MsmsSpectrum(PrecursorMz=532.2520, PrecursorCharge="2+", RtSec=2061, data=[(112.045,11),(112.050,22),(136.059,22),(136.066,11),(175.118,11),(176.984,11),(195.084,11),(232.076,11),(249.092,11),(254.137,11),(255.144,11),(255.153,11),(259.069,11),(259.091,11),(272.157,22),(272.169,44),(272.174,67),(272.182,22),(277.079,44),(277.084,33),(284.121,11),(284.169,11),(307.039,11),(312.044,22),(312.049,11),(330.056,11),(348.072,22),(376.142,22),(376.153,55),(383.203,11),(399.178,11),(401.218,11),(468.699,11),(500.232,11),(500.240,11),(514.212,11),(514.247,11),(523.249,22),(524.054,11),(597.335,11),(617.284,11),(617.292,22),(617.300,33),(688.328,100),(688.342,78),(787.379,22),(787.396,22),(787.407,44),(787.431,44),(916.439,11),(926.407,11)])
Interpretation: M[Oxidation]EVATDEPR
Est. probability: 0.99
Formula: C42H70N12O18S | Theoretical neutral mass: 1062.4652 Da | Precursor mass error: +22.8 ppm | Bonds covered: 7 of 8 | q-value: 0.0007 | From protein: Soluble inorganic pyrophosphatase 1, chloroplastic (ppa1, Q93Y52) | Residues: 99-107 | Species: Chlamydomonas reinhardtii | Neutral mass: 1062.489 Da | Order not fixed by the main ion series: T5-D6
Peak identities: {"y_1": 175.118, "a_2": 249.092, "y_2-NH3": 255.144, "y_2": 272.174, "b_2": 277.084, "b_3": 376.153, "y_3-H2O": 383.203, "y_3": 401.218, "p-CH4SO^2+": 500.240, "y_5": 617.292, "y_6": 688.328, "y_7": 787.396, "y_8": 916.439}

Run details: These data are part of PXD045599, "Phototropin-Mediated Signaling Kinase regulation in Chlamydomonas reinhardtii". Sample: Chlamydomonas reinhardtii. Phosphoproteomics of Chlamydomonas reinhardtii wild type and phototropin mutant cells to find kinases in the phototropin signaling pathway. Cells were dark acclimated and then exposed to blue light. Protease: trypsin. The experiment used TripleTOF 5600 as its mass spectrometer.